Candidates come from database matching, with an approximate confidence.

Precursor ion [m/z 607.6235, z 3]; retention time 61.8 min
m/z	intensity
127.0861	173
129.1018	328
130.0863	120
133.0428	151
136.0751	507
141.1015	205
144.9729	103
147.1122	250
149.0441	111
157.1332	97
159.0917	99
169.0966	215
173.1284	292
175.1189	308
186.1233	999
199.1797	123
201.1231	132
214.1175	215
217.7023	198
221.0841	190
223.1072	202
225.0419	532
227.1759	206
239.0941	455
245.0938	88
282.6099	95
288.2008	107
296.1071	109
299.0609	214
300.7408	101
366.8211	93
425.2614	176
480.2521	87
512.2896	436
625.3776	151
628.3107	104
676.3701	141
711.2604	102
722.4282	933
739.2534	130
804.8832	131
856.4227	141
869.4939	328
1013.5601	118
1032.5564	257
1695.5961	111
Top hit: NVC(+57.02)YDHYFPISHIR (0.99)
Mods: carbamidomethylation on C3
Molecular formula: C83H117N23O22S
Error: +1.2 ppm
Share of listed intensity explained: 48%
Backbone bonds with an ion: 9 of 13
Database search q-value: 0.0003
Order not fixed by the main ion series: N1-V2, C3-H6
Annotated peaks:
127.0861	173	?
129.1018	328	?
130.0863	120	?
133.0428	151	immonium C(cam)
136.0751	507	immonium Y
141.1015	205	?
144.9729	103	?
147.1122	250	?
149.0441	111	?
157.1332	97	?
159.0917	99	?
169.0966	215	?
173.1284	292	int IS-CO
175.1189	308	y1
186.1233	999	a2
199.1797	123	?
201.1231	132	int IS
214.1175	215	b2
217.7023	198	?
221.0841	190	?
223.1072	202	?
225.0419	532	?
227.1759	206	?
239.0941	455	?
245.0938	88	?
282.6099	95	?
288.2008	107	y2
296.1071	109	?
299.0609	214	?
300.7408	101	?
366.8211	93	?
425.2614	176	y3
480.2521	87	?
512.2896	436	y4
625.3776	151	y5
628.3107	104	?
676.3701	141	?
711.2604	102	?
722.4282	933	y6
739.2534	130	?
804.8832	131	?
856.4227	141	?
869.4939	328	y7
1013.5601	118	?
1032.5564	257	y8
1695.5961	111	?

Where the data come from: Source organism: Homo sapiens. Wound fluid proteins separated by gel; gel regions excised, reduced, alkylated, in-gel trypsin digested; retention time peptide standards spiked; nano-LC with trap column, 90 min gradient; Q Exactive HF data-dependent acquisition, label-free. Conditions of this sample: material: wound fluid; clinical group: fingertip amputation wound; treatment: silicone finger cap. The protease here was trypsin. Acquired on Q Exactive HF.